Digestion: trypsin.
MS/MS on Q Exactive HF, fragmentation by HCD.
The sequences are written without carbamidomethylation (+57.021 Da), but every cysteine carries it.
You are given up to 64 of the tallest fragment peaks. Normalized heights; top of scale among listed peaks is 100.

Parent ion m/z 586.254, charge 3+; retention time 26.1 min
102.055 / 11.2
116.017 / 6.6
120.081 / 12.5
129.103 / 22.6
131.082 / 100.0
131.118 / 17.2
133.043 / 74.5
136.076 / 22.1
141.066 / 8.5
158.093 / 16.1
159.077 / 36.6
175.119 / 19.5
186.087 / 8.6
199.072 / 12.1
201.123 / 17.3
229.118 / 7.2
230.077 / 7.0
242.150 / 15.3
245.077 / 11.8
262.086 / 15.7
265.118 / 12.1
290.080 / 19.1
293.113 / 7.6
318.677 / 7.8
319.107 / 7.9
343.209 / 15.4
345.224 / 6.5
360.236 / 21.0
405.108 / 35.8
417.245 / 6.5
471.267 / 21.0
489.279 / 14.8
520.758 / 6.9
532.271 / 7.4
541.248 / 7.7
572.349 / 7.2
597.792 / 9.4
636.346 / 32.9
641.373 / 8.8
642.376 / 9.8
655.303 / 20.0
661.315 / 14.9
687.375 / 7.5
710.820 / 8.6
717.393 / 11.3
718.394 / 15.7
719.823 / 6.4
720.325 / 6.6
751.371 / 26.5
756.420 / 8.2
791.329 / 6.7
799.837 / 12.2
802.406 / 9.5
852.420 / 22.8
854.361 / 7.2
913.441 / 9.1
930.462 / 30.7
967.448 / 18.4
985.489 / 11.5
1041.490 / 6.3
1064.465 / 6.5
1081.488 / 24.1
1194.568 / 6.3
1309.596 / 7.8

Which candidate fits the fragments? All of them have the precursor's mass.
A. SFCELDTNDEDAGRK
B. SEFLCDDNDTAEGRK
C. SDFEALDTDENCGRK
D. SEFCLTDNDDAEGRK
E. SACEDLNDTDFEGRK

E fits best.

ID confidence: 99%
Peak annotations: imm(E) 102.055, imm(F) 120.081, y1-H2O 129.103, a2 131.082, imm(C(cam)) 133.043, b2-H2O 141.066, b2 159.077, internal DL-CO 201.123, internal DL 229.118, internal ND 230.077, internal ED 245.077, internal CE-CO 262.086, internal CE 290.080, y5^2 318.677, b3 319.107, y3-NH3 343.209, y3 360.236, internal CED 405.108, y4-H2O 471.267, y4 489.279, y9^2 541.248, y10^2 597.792, y5 636.346, y11^2 655.303, y12-H2O^2 710.820, y12^2 719.823, y12^2 iso1 720.325, y6 751.371, y13-NH3^2 791.329, y13^2 799.837, y7 852.420, y8 967.448, y9-NH3 1064.465, y9 1081.488, y10 1194.568, y11 1309.596